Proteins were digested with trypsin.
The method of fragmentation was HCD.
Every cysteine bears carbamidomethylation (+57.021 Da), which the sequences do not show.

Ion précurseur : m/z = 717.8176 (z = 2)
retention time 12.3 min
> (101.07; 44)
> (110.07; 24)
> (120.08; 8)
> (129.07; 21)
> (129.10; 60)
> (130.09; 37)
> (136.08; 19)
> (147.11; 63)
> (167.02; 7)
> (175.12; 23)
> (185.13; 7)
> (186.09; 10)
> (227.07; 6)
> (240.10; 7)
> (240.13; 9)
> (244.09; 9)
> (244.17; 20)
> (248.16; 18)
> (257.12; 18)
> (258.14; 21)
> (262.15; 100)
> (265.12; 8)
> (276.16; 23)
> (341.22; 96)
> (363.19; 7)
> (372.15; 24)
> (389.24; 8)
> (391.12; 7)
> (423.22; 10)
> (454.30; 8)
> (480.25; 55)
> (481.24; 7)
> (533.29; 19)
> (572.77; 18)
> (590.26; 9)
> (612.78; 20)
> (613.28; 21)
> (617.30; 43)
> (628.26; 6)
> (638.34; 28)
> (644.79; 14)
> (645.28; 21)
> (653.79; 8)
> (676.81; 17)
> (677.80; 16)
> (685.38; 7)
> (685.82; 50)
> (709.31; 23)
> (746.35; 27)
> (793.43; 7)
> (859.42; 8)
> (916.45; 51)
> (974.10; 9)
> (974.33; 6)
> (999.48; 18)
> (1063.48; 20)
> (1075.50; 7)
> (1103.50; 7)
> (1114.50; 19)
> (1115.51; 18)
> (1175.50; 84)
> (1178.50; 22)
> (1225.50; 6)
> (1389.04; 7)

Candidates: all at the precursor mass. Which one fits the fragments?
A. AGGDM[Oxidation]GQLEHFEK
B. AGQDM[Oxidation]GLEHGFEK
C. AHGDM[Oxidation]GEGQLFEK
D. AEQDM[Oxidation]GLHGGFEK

B fits best.

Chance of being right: 99%
Peak assignments:
- a2, 101.07
- imm. H, 110.07
- imm. F, 120.08
- b2, 129.07
- y1-H2O, 129.10
- y1-NH3, 130.09
- y1, 147.11
- int(GQ), 186.09
- b3-NH3, 240.10
- int(QD), 244.09
- b3, 257.12
- y2-H2O, 258.14
- y2, 276.16
- b4, 372.15
- y3, 423.22
- y4, 480.25
- y5, 617.30
- y11-H2O^2, 644.79
- y11-NH3^2, 645.28
- y11^2, 653.79
- precursor-CH4SO^2, 685.82
- precursor-NH3^2, 709.31
- y6, 746.35
- y7, 859.42
- y8, 916.45
- y9, 1063.48
- y10, 1178.50